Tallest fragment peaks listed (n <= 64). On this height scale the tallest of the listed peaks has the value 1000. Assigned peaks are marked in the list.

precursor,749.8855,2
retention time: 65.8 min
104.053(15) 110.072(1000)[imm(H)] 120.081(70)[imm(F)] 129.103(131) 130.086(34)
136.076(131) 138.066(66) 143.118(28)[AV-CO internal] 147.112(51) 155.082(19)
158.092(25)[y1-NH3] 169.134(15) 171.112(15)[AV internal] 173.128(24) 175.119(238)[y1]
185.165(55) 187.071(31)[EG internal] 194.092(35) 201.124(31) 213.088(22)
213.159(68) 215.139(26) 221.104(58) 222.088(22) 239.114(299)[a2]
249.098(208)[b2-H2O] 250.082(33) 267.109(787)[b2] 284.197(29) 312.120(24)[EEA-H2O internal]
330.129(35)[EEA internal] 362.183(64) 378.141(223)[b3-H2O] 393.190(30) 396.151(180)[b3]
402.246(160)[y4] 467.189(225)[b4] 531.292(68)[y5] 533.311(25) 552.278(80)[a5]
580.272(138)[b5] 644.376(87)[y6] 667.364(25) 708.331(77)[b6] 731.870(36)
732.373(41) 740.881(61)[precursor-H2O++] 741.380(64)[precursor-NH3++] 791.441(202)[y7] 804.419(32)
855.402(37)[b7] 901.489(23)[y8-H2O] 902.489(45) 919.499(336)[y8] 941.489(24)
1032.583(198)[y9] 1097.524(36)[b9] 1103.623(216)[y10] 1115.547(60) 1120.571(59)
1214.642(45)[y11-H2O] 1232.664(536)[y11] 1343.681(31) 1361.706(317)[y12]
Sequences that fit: {"HEEAIQFLEGAVR": "99%"}
PTMs: none; Molecular formula: C66H103N19O21; Precursor mass error: -0.8 ppm; Matched intensity: 82%; From protein: Tetratricopeptide repeat protein (MXAN_4561, Q1D3P4); Residues: 347-359; Taxon: Myxococcus xanthus

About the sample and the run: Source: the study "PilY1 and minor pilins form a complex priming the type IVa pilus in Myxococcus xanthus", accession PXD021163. Organism of origin: Myxococcus xanthus DK 1622. Sample conditions: strain: DK1622 derivative. Proteolysis was carried out with trypsin. Measured on Q Exactive.